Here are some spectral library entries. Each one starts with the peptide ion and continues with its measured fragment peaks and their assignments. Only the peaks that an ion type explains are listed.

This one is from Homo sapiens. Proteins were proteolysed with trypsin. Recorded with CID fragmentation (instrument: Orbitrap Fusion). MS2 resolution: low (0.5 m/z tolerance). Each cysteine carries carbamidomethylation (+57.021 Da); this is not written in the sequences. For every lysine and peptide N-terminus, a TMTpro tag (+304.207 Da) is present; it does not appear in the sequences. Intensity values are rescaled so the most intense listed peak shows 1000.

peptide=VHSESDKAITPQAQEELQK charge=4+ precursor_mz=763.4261
[451.31,255] [y1]
[452.30,40] [y1 isotope]
[526.21,104] [b9+++]
[562.39,67] [y2-NH3]
[579.36,257] [y2]
[580.30,81] [y2 isotope]
[688.08,96] [y9++]
[692.42,75] [y3]
[693.36,29] [y3 isotope]
[701.33,119] [b14+++]
[731.88,35] [b8++]
[738.57,33] [y10++]
[744.31,243] [b15+++]
[787.46,474] [b16+++]
[821.52,48] [y4]
[824.96,704] [b17+++]
[838.84,90] [b10++]
[867.89,1000] [b18+++]
[951.82,50] [b12++]
[987.30,42] [b13++]
[1051.28,65] [b14++]
[1180.33,52] [b16++]
P(correct): 0.99

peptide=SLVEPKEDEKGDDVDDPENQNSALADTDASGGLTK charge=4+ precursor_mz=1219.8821
[552.35,163] [y2]
[733.57,132] [b4]
[754.04,188] [b8++]
[779.57,195] [y5]
[866.60,190] [y6]
[937.62,203] [y7]
[1097.30,298] [y19++]
[1142.59,206] [b23+++]
[1153.72,193] [y9]
[1180.20,560] [b24+++]
[1203.89,287] [b25+++ or y21-NH3++]
[1268.69,196] [y10]
[1269.78,117] [y10 isotope]
[1275.96,122] [b27+++]
[1285.46,280] [b15++]
[1314.29,434] [b28+++]
[1338.02,403] [b29+++]
[1339.77,140] [y11]
[1343.00,1000] [b16++]
[1366.93,296] [b30+++]
[1405.10,202] [y25++ or b32+++]
[1442.84,488] [b33+++]
[1476.31,226] [b34+++]
P(correct): 0.99